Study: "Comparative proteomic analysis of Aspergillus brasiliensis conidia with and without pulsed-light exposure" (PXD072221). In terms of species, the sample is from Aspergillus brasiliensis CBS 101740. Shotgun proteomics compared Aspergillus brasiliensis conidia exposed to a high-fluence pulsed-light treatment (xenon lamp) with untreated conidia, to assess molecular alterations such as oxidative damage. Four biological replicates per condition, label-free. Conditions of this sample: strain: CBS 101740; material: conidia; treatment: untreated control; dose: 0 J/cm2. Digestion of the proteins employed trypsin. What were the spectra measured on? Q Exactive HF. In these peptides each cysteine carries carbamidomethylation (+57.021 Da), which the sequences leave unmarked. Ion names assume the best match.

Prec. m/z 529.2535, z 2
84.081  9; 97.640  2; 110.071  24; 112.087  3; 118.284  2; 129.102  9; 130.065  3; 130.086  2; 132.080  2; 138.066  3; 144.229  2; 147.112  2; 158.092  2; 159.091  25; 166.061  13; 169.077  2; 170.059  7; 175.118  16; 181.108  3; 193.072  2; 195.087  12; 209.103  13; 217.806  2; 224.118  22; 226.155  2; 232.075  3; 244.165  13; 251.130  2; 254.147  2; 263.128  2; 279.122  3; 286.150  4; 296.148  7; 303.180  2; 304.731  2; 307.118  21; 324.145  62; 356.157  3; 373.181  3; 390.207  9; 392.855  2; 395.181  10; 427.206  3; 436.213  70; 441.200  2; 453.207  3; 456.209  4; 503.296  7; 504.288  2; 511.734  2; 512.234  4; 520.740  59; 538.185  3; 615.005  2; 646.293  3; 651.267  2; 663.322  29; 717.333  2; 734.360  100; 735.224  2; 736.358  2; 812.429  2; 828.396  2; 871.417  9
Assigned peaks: 110.071 [H immonium]; 112.087 [R-NH3 immonium]; 158.092 [y1-NH3]; 159.091 [W immonium]; 175.118 [y1]; 181.108 [internal HA-CO]; 209.103 [internal HA]; 232.075 [internal AC]; 286.150 [y2-NH3]; 296.148 [a2]; 303.180 [y2]; 324.145 [b2]; 373.181 [y3-NH3]; 390.207 [y3]; 395.181 [b3]; 427.206 [y7-H2O++]; 436.213 [y7++]; 503.296 [y4]; 520.740 [prec-NH3++]; 646.293 [y5-NH3]; 663.322 [y5]; 717.333 [y6-NH3]; 734.360 [y6]; 871.417 [y7]
Best hit: WHACISQR
Estimated confidence: 0.99
Formula: C45H68N16O12S
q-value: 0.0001
Neutral mass: 1056.492 Da
Stretches of unproven order: none